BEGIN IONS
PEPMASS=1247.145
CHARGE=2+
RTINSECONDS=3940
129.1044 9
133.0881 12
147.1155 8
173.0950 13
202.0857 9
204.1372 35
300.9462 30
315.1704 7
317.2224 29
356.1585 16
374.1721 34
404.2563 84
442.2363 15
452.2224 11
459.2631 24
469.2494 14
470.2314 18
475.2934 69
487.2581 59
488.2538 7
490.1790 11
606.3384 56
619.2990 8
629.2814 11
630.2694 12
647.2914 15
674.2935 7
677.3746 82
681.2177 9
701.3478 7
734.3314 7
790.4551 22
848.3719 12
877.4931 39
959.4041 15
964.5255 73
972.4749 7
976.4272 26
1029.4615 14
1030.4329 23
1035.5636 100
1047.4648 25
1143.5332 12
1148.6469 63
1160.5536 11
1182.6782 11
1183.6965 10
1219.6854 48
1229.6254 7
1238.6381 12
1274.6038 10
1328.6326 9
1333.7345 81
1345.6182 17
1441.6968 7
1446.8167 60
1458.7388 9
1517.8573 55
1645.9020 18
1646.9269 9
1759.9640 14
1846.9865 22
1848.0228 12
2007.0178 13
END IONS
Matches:
1. ATSNIC[+57.0215]SNQALNALASSIAMASLGK, probability 0.99
Chemical formula: C102H177N31O37S2 | Intensity explained: 88% | Bond coverage: 22 of 24 | Organism: Brochothrix thermosphacta | Neutral mass: 2492.275 Da | Order not fixed by the main ion series: A1-T2, S3-N4
Fragment annotation: y1-H2O (129.1044), y1 (147.1155), b2 (173.0950), internal-SN (202.0857), y2 (204.1372), internal-SNI (315.1704), y3 (317.2224), b4-H2O (356.1585), b4 (374.1721), y4 (404.2563), a5 (459.2631), b5-H2O (469.2494), b5-NH3 (470.2314), y5 (475.2934), b5 (487.2581), internal-C[+57.0215]SNQ (490.1790), y6 (606.3384), a6 (619.2990), b6-H2O (629.2814), b6-NH3 (630.2694), b6 (647.2914), y7 (677.3746), b7 (734.3314), y8 (790.4551), b8 (848.3719), y9 (877.4931), b9-NH3 (959.4041), y10 (964.5255), b9 (976.4272), b10-H2O (1029.4615), b10-NH3 (1030.4329), y11 (1035.5636), b10 (1047.4648), b11-NH3 (1143.5332), y12 (1148.6469), b11 (1160.5536), y13 (1219.6854), precursor-NH3++ (1238.6381), b12 (1274.6038), y14 (1333.7345), b14-NH3 (1441.6968), y15 (1446.8167), y16 (1517.8573), y17 (1645.9020), y18 (1759.9640), y19 (1846.9865), y20 (2007.0178)

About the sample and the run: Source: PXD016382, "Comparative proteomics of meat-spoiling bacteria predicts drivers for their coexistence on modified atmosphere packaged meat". The sample: material: bacterial cells; medium: meat simulation medium; time: exponential growth phase. The protease here was trypsin. Mass spectrometer Q Exactive HF-X, fragmentation HCD.